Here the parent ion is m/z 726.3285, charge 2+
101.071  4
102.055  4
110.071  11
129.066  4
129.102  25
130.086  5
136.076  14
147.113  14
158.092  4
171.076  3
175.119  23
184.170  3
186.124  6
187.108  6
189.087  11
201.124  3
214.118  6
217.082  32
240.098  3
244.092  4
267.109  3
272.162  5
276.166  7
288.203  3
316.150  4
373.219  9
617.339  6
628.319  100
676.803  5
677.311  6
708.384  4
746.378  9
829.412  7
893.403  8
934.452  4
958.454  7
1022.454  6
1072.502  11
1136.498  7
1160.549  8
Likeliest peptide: SEVNEM[+15.9949]ENNLTR (almost certain, 99%)
Modified residues: oxidation on M6
Molecular formula: C56H94N18O25S
Calculated monoisotopic mass: 1450.6358 Da
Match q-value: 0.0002
Taxon: Homo sapiens
Stretches of unproven order: S1-E2, E5-M6, N8-L10
Fragment ions: y1 (175.119); y2 (276.166); y5 (617.339); y6 (746.378); y8 (1022.454); y9 (1136.498); b2 (217.082); b3 (316.150); y1-NH3 (158.092); y7-CH4SO (829.412); y8-CH4SO (958.454); y9-CH4SO (1072.502); a2 (189.087); immonium E (102.055)

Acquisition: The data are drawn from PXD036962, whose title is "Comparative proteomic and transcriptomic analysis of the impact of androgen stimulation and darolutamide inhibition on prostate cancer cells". Biological source: Homo sapiens. Sample details: strain: VCaP; material: prostate cancer cell line. Digestion protease: trypsin. Mass spectrometer Q Exactive Plus, fragmentation HCD.